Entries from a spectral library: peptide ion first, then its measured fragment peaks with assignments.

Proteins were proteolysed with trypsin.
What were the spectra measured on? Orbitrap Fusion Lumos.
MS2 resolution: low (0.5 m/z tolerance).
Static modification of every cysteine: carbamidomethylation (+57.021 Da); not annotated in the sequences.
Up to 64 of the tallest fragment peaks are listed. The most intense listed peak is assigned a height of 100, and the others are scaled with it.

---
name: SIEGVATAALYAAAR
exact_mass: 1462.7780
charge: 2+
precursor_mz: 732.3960
mzs: [173.12, 201.25, 286.20, 315.36, 328.16, 330.27, 355.19, 357.24, 372.22, 387.18, 388.39, 426.26, 428.26, 440.33, 458.34, 468.37, 481.40, 486.42, 511.21, 517.50, 518.25, 529.49, 539.46, 551.40, 566.43, 611.58, 614.33, 630.33, 634.46, 640.57, 664.42, 669.40, 695.56, 715.28, 723.73, 735.39, 754.42, 776.32, 782.39, 797.49, 806.58, 825.29, 849.33, 852.33, 858.77, 870.55, 885.04, 887.59, 890.47, 907.50, 943.24, 960.54, 978.55, 984.69, 1015.64, 1021.39, 1032.46, 1033.50, 1077.66, 1116.60, 1134.71, 1246.78, 1263.72, 1347.75]
intensities: [13, 10, 3, 3, 3, 6, 3, 3, 3, 14, 5, 3, 3, 5, 8, 8, 3, 3, 4, 4, 3, 4, 4, 11, 4, 3, 4, 3, 3, 3, 14, 4, 4, 3, 4, 33, 3, 3, 3, 3, 24, 3, 5, 3, 3, 3, 5, 4, 4, 53, 4, 9, 100, 12, 3, 3, 9, 22, 11, 6, 40, 7, 34, 3]
annotation: ["a2", "b2", null, null, null, "b3", null, null, null, "b4", null, null, null, null, "a5", "b5-H2O", null, "b5", null, null, null, "a6", null, "y5", null, null, null, null, null, null, "y6", null, null, null, null, "y7", null, null, "b9-H2O", null, "y8", null, null, null, null, null, null, null, "y9-NH3", "y9", null, "y10-H2O", "y10", null, null, null, null, null, "y11", "y12-H2O", "y12", "y13-NH3", "y13", null]
ID confidence: 99%

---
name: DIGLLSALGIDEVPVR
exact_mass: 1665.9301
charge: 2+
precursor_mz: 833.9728
mzs: [286.24, 311.19, 329.21, 371.31, 397.29, 399.31, 414.10, 442.27, 468.26, 486.28, 499.17, 512.35, 514.22, 539.37, 541.29, 557.34, 568.38, 571.23, 597.35, 599.37, 608.52, 615.31, 639.43, 642.43, 652.43, 670.45, 675.44, 714.42, 717.93, 728.63, 764.91, 783.47, 785.54, 801.96, 804.54, 811.32, 815.37, 827.40, 840.63, 870.39, 878.70, 884.51, 895.68, 903.59, 911.58, 920.67, 941.78, 946.58, 960.63, 973.33, 976.63, 997.59, 1012.60, 1035.69, 1038.57, 1052.58, 1060.50, 1068.77, 1082.03, 1114.72, 1139.72, 1155.68, 1268.77, 1447.90]
intensities: [30, 14, 10, 23, 12, 30, 13, 16, 14, 10, 11, 12, 14, 14, 11, 16, 10, 12, 19, 16, 12, 13, 13, 13, 11, 15, 12, 23, 13, 10, 15, 11, 13, 11, 10, 14, 25, 31, 11, 13, 16, 86, 12, 11, 17, 13, 12, 12, 11, 12, 11, 49, 10, 15, 25, 13, 13, 41, 12, 11, 13, 100, 53, 13]
annotation: ["b3", null, null, "y3", null, "b4", null, null, null, null, null, "b5", null, null, null, null, null, null, null, "y5 or b6", null, null, null, "a7", "b7-H2O", "b7", null, "y6", null, null, null, "b8", null, null, null, null, null, "y7", "b9", null, null, "y8", null, null, null, null, null, null, null, null, null, "y9", null, null, null, null, null, "y10", null, null, null, "y11", "y12", null]
ID confidence: 99%

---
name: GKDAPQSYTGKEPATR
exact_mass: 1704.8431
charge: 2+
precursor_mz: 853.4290
mzs: [283.20, 343.14, 372.35, 444.30, 573.37, 578.43, 586.70, 610.30, 619.53, 632.29, 638.35, 643.22, 653.20, 656.22, 659.10, 668.05, 671.48, 678.62, 684.41, 690.21, 703.49, 710.37, 712.59, 714.96, 719.37, 721.79, 726.36, 735.92, 738.14, 746.22, 750.42, 757.28, 758.40, 760.77, 763.50, 766.40, 781.18, 790.55, 795.03, 800.23, 801.38, 820.73, 825.24, 829.21, 831.60, 835.55, 844.28, 845.03, 859.48, 931.52, 948.36, 1022.53, 1091.67, 1109.62, 1121.40, 1133.80, 1220.78, 1237.69, 1244.72, 1262.68, 1317.72, 1334.74, 1405.74, 1520.78]
intensities: [5, 7, 11, 25, 7, 4, 5, 5, 6, 6, 5, 13, 5, 5, 8, 58, 5, 8, 6, 10, 35, 5, 4, 5, 5, 6, 6, 16, 8, 9, 6, 9, 22, 17, 5, 6, 5, 9, 5, 12, 5, 7, 6, 4, 8, 16, 13, 18, 24, 6, 6, 21, 5, 34, 4, 8, 6, 13, 9, 17, 6, 100, 10, 10]
annotation: ["b3-H2O", null, "b4", "y4", "y5", null, null, "y11-H2O(2+)", "y11(2+)", null, null, null, null, null, null, "y12(2+)", null, null, null, null, "y13(2+)", null, null, null, null, null, null, null, null, null, null, null, "y7", "y14(2+)", null, "b15(2+)", null, null, null, null, null, null, null, null, null, null, "prec-H2O(2+)", null, "y8", "b9-NH3", "b9", "y9", "y10-H2O", "y10", null, "b11", null, "y11", "b12-H2O", "b12", "y12-NH3", "y12", "y13", "y14"]
ID confidence: 99%